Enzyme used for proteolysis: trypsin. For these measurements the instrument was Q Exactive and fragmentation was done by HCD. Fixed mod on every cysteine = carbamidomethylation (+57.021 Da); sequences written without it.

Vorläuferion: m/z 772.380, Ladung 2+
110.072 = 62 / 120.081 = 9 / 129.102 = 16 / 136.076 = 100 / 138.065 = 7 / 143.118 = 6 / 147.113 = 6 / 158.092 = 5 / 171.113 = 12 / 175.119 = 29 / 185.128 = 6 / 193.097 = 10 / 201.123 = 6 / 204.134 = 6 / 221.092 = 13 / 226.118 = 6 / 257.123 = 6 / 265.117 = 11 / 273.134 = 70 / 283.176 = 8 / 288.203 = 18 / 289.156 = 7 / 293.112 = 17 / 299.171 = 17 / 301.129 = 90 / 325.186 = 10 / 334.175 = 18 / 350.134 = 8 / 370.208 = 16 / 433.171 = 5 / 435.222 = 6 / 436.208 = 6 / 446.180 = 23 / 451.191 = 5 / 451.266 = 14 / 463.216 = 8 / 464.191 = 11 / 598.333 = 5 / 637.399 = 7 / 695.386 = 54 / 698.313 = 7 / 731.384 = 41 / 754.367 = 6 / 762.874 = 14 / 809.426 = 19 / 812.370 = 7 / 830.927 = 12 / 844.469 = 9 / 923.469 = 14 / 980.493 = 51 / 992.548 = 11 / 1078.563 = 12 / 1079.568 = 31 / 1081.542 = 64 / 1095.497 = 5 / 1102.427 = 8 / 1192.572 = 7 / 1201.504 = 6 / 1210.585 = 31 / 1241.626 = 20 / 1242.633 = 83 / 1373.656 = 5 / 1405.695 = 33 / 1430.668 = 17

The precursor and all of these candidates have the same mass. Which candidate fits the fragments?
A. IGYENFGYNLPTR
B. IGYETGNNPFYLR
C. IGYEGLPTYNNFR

Choice B (IGYETGNNPFYLR).

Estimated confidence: 0.99
What each peak is: 175.119 -> y1, 288.203 -> y2, 451.266 -> y3, 598.333 -> y4, 695.386 -> y5, 809.426 -> y6, 923.469 -> y7, 980.493 -> y8, 1081.542 -> y9, 1210.585 -> y10, 1373.656 -> y11, 1430.668 -> y12, 171.113 -> b2, 334.175 -> b3, 463.216 -> b4, 158.092 -> y1-17, 1192.572 -> y10-18, 143.118 -> a2, 435.222 -> a4, 350.134 -> GYE internal, 120.081 -> immonium F, 136.076 -> immonium Y
Apparently also in the isolation window: HYYSFIPFSAGPR, charge 2, m/z 771.38; its peaks: 301.129 -> b2, 464.191 -> b3, 731.384 -> y7, 844.469 -> y8, 1078.563 -> y10, 1241.626 -> y11